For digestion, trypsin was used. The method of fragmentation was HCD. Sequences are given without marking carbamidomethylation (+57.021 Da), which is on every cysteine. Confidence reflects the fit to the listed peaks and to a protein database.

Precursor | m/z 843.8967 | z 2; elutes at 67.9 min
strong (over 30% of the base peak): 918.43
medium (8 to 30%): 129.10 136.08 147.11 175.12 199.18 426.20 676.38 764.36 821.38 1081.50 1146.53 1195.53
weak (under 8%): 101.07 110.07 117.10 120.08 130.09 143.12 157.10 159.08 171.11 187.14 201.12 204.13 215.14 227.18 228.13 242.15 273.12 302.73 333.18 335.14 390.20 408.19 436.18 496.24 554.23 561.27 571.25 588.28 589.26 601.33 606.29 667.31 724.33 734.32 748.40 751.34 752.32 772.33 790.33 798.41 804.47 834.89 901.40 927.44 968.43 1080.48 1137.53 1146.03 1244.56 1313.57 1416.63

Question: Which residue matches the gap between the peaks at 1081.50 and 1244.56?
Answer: Observed difference: 163.06. Matching residue: tyrosine (Y). Residue mass: 163.06.

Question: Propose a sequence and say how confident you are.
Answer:
1. GLTGNYYPGPGNYGEK - very strong

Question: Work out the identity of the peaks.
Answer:
129.10 → y1-H2O
130.09 → y1-NH3
136.08 → imm(Y)
143.12 → a2
147.11 → y1
159.08 → internal TG
171.11 → b2
187.14 → internal LT-CO
215.14 → internal LT
273.12 → internal TGN
333.18 → y3
335.14 → internal GNY
426.20 → b5-NH3
436.18 → internal TGNY
496.24 → y4
588.28 → b6-H2O
589.26 → b6-NH3
606.29 → b6
667.31 → y6
751.34 → b7-H2O
752.32 → b7-NH3
764.36 → y7
821.38 → y8
834.89 → prec-H2O^2+
901.40 → y9-NH3
918.43 → y9
1081.50 → y10
1244.56 → y11

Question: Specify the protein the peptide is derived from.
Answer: Ciliary microtubule-associated protein 2 (CIMAP2, Q3ZCV2), residues 157 to 172.

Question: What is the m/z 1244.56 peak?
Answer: The m/z 1244.56 peak is y11, meaning the last 11 residues (YYPGPGNYGEK), charge 1+.

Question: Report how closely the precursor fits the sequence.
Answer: Referenced to the computed m/z of 843.8916, the error is +6.1 ppm.

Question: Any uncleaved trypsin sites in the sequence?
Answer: No site was missed.